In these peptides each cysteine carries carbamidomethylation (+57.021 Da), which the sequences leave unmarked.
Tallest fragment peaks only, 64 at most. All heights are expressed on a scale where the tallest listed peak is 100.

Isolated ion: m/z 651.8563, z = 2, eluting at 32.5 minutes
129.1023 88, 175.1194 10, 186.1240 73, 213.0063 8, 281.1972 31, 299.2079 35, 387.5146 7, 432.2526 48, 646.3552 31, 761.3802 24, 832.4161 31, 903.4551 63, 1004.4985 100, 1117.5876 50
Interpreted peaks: y1 = 175.1194, b2 = 186.1240, b3-H2O = 281.1972, b3 = 299.2079, y4 = 432.2526, y6 = 646.3552, y7 = 761.3802, y8 = 832.4161, y9 = 903.4551, y10 = 1004.4985, y11 = 1117.5876
Proposed sequence: GKLTAADVDGTVR 0.99
Precursor mass error: +3.2 ppm
Cleavages seen: 8 of 12
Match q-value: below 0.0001
Stretches of unproven order: G1-K2, V8-D9, G10-V12

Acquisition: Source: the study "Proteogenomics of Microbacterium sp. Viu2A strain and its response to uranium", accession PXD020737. Source species: Microbacterium sp. The sample: strain: Viu2A. Digested with trypsin. The instrument was Q Exactive HF.